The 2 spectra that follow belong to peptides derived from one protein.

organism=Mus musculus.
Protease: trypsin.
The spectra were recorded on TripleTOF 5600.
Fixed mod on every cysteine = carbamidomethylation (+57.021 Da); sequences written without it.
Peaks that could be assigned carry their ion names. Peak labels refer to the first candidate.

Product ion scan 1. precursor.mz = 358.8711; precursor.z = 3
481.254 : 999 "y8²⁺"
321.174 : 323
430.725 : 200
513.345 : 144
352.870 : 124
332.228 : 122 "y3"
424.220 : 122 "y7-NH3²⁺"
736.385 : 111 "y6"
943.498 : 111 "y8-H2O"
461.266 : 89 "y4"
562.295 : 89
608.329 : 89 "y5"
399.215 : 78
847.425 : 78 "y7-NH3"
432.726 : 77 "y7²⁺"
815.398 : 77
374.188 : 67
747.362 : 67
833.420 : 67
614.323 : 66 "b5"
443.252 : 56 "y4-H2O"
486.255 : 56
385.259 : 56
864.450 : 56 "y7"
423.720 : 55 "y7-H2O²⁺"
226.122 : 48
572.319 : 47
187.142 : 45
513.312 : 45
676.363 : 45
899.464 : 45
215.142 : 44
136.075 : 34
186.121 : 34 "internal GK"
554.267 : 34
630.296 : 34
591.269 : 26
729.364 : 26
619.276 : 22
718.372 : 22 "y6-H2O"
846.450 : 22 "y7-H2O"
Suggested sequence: LPQQFEGKK
Match probability: 0.99

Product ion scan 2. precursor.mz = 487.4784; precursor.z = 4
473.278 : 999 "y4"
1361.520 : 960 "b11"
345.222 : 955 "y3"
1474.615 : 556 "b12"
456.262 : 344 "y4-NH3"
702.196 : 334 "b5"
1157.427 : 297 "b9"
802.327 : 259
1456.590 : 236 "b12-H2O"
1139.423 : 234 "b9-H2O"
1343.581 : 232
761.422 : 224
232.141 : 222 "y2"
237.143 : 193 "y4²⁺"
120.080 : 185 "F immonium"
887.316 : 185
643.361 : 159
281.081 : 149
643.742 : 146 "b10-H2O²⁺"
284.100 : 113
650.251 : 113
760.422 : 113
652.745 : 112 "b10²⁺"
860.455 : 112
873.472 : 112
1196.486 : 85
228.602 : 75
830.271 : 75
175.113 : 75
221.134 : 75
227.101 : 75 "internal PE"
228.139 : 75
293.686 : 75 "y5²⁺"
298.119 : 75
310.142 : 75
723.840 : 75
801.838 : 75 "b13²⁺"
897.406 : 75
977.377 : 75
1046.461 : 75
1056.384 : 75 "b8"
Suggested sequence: HCDECKPETFGLQLGR
Match probability: 0.99

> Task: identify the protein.
Laminin subunit alpha-2 (Lama2, Q60675).